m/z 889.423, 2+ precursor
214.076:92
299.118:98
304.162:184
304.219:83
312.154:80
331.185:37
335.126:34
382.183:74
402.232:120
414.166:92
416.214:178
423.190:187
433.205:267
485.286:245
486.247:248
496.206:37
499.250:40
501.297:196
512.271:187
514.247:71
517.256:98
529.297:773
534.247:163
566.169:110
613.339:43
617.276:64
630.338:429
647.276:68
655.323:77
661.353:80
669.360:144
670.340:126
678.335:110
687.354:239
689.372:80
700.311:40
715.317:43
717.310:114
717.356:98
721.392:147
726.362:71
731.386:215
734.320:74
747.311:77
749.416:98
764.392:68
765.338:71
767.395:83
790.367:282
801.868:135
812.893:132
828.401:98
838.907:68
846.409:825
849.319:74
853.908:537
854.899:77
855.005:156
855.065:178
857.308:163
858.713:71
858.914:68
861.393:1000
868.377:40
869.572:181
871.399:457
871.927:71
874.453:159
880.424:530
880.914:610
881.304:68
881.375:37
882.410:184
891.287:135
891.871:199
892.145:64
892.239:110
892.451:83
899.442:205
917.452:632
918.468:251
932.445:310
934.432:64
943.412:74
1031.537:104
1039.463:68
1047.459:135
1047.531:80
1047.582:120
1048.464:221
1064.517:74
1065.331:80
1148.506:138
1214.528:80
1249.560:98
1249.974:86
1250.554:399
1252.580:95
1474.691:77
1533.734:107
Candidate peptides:
* AKTDITTDAPETTEER, probability 99%
Calculated mass: 1776.8378 Da | Explained intensity: 46% | Bond coverage: 10 of 15 | Neutral mass: 1776.831 Da
Peak identities:
y2 304.162
y3 433.205
y4 534.247
y7 861.393
y8 932.445
y9 1047.459
y10 1148.506
y11 1249.560
y15^2 853.908
b4 416.214
b5 529.297
b6 630.338
b7 731.386
b8 846.409
b9 917.452
b14 1474.691
y6-NH3 747.311
b5-NH3 512.271
b8-H2O 828.401
b9-H2O 899.442
b10-NH3^2 499.250
parent-H2O^2 880.424
parent-NH3^2 880.914

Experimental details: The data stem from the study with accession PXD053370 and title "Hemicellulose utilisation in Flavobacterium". Derived from Flavobacterium sp. F52. Recorded for this sample: strain: DSM2064 (UW101); material: whole cells; medium: minimal A medium with xyloglucan. The peptides come from proteins digested with trypsin. The instrument used was Orbitrap Fusion.